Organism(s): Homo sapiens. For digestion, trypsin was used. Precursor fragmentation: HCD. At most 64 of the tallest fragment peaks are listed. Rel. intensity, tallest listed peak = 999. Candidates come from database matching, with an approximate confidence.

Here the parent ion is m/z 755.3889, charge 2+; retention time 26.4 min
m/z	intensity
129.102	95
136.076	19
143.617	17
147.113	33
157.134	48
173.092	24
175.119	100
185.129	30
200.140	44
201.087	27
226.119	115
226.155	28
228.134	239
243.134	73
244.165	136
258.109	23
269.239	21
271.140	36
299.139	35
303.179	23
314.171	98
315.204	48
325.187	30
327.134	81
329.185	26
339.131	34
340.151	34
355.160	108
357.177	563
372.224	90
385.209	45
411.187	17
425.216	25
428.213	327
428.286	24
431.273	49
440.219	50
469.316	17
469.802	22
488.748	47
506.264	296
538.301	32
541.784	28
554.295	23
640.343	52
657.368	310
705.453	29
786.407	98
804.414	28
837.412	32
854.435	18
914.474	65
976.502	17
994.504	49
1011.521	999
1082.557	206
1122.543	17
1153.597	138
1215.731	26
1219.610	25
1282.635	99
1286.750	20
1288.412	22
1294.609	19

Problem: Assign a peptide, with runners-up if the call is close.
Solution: [Carbamyl]-AIEAAPQEPEQKR (0.99)

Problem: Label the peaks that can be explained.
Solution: 173.09 int. EA-CO, 175.12 y1, 200.14 a2, 201.09 int. EA, 226.12 int. PQ, 228.13 b2, 243.13 int. IE, 258.11 int. QE, 314.17 int. IEA, 329.19 a3, 355.16 int. PQE, 357.18 b3, 385.21 int. IEAA, 428.21 b4, 431.27 y3, 506.26 y8^2, 541.78 y9^2, 640.34 y5-NH3, 657.37 y5, 786.41 y6, 914.47 y7, 994.50 y8-NH3, 1011.52 y8, 1082.56 y9, 1153.60 y10, 1282.64 y11